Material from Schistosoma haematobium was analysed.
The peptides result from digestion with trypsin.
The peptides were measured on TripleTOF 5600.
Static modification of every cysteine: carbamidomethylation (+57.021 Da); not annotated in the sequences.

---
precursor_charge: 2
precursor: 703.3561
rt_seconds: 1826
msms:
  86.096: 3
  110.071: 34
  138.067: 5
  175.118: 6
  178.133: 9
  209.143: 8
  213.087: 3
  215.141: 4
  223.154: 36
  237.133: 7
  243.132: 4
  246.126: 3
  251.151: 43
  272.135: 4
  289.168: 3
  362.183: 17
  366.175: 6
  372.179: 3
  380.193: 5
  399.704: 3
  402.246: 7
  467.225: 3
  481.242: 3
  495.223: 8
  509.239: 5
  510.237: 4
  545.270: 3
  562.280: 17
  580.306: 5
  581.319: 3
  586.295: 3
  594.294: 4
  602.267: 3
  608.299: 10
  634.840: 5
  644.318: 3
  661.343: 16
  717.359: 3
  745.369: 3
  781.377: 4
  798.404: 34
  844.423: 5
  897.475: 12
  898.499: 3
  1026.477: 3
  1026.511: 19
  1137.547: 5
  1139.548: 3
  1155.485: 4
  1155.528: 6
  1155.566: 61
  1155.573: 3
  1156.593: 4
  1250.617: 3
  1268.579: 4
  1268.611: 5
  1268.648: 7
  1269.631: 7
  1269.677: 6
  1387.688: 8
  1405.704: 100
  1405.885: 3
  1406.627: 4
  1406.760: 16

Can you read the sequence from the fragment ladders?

Precursor: m/z 703.3561; charge: 2+; neutral mass: 1404.698 Da.

Series: y; read from: C-terminus; start: water plus a proton (19.018):
y1 175.118: +156.100 = R
y2 289.168: +114.050 = N
y3 402.246: +113.078 = L/I
y4 562.280: +160.034 = C(+57.02)
y5 661.343: +99.063 = V
y6 798.404: +137.061 = H
y7 897.475: +99.071 = V
y8 1026.511: +129.036 = E
y9 1155.566: +129.055 = E
y10 1268.648: +113.082 = L/I
Final y -> MH+: 137.06 = H

b ladder, read from the N-terminal end, beginning with a proton (1.007):
b2 251.151: +250.144 = maybe H + L/I; order not shown
b3 380.193: +129.042 = E
b4 509.239: +129.046 = E
b5 608.299: +99.060 = V
b6 745.369: +137.070 = H
b7 844.423: +99.054 = V

This spectrum was matched to HLEEVHVCLNR, which has a computed mass of 1404.693 Da. Caveat: nothing in these steps tells L from I.

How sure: 99%
Ion assignments: 86.096 is imm. L/I; 110.071 is imm. H; 175.118 is y1; 209.143 is internal-VH-CO; 215.141 is internal-LE-CO; 223.154 is a2; 237.133 is internal-VH; 243.132 is internal-LE; 251.151 is b2; 272.135 is y2-NH3; 289.168 is y2; 362.183 is b3-H2O; 366.175 is internal-EVH; 372.179 is internal-LEE; 380.193 is b3; 399.704 is y6^2+; 402.246 is y3; 481.242 is a4; 495.223 is internal-EEVH; 509.239 is b4; 562.280 is y4; 580.306 is a5; 581.319 is a5 13C; 608.299 is b5; 634.840 is y10^2+; 644.318 is y5-NH3; 661.343 is y5; 717.359 is a6; 745.369 is b6; 781.377 is y6-NH3; 798.404 is y6; 844.423 is b7; 897.475 is y7; 1026.511 is y8; 1137.547 is y9-H2O; 1155.566 is y9; 1250.617 is y10-H2O; 1268.648 is y10; 1269.631 is y10 13C; 1405.704 is precursor